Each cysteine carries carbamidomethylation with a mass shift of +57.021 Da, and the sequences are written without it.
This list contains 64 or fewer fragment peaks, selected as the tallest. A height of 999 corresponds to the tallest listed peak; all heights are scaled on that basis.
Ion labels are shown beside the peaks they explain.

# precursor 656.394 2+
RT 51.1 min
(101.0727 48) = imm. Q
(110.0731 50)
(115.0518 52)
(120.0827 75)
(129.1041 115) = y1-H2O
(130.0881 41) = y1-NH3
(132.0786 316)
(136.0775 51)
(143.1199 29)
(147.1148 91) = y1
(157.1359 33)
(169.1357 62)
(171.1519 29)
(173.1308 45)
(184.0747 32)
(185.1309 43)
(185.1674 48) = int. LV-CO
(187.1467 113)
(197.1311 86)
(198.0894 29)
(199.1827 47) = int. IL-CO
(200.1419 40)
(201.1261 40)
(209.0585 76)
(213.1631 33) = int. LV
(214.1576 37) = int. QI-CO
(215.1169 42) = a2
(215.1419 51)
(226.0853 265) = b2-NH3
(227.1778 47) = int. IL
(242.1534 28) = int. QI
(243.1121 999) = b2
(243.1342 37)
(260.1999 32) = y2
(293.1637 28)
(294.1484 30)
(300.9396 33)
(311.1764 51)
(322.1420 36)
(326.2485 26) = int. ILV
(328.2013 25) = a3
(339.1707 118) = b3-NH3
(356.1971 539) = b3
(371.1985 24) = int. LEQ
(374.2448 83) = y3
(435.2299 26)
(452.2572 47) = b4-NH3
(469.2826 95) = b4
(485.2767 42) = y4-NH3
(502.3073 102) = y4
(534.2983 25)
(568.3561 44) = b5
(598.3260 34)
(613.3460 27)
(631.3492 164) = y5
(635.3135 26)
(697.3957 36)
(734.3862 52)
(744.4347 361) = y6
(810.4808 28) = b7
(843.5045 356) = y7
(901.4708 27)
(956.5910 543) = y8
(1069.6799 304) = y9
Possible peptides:
#1 NQILVLEQNLK - very strong
Molecular formula: C58H102N16O18; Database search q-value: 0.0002; Protein match: 5-bromo-4-chloroindolyl phosphate hydrolysis family protein (RAK27_16025, A0AAW9JTI7); Position in protein: 106-116; Order not shown by the fragments: N1-Q2

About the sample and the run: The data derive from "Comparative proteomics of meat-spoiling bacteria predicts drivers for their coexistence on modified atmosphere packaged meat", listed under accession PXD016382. Sample details: material: bacterial cells; medium: meat simulation medium; time: exponential growth phase. Digestion of the proteins employed trypsin. Spectra were recorded on Q Exactive HF-X using HCD fragmentation.